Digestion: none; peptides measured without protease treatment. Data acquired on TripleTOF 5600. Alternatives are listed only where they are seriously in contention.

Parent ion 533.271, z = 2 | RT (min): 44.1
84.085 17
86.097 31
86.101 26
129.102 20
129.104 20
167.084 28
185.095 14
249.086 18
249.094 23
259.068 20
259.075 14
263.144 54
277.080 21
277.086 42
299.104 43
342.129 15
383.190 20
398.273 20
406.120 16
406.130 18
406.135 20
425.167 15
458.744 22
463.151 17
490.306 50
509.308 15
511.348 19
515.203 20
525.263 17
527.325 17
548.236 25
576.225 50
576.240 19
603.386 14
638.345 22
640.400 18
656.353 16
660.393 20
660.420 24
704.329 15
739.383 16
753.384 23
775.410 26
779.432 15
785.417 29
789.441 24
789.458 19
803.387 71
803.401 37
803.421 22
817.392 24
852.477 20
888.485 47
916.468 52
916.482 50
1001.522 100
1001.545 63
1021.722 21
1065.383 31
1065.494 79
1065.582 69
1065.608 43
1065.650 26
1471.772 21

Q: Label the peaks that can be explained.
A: {"y2": 263.144, "y4": 490.306, "y5": 603.386, "y6": 660.420, "y7": 789.458, "b2": 277.086, "b3": 406.130, "b4": 463.151, "b5": 576.240, "b6": 704.329, "b7": 803.401, "b8": 916.482, "b8^2": 458.744, "b2-H2O": 259.075, "b3-CH4SO": 342.129, "a2": 249.094, "a7": 775.410, "a8": 888.485, "L/I immonium": 86.097}

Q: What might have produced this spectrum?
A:
- M(+15.99)EEGLKVLM	near certain, 99%

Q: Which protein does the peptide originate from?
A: Pre-rRNA-processing protein TSR1 homolog (TSR1, Q2NL82), residues 337 to 345.

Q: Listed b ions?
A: b2, b3, b4, b5, b6, b7 and b8.

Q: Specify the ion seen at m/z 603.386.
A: At m/z 603.386 the ion is y5, which denotes the last 5 residues (LKVLM), charge 1+.